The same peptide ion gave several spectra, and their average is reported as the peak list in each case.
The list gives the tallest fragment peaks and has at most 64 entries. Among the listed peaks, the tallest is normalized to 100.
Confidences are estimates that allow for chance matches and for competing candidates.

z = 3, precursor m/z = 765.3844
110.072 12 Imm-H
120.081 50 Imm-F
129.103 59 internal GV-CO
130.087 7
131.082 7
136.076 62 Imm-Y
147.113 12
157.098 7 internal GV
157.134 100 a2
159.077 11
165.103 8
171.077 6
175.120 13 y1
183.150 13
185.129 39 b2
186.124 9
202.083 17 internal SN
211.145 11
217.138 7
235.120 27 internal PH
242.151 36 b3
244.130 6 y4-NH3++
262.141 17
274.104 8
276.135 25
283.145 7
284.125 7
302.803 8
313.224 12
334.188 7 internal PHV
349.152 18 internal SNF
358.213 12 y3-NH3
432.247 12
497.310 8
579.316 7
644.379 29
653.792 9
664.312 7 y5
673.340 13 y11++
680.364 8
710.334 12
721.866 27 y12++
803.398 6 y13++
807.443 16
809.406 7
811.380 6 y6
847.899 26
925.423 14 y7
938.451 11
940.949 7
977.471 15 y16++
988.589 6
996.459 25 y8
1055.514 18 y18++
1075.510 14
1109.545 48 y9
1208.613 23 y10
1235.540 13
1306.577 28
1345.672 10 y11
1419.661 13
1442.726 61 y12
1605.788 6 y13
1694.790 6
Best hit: AIGVSNFYPHVLANFC[Carbamidomethyl]ETVR - 99%
Mods: carbamidomethylation on C16
Intensity explained: 64%
Bonds covered: 13 of 19
Residues whose order the peaks leave open: A1-I2, S5-F7, C16-V19

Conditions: Sample species: Escherichia coli. Method used for fragmentation: HCD.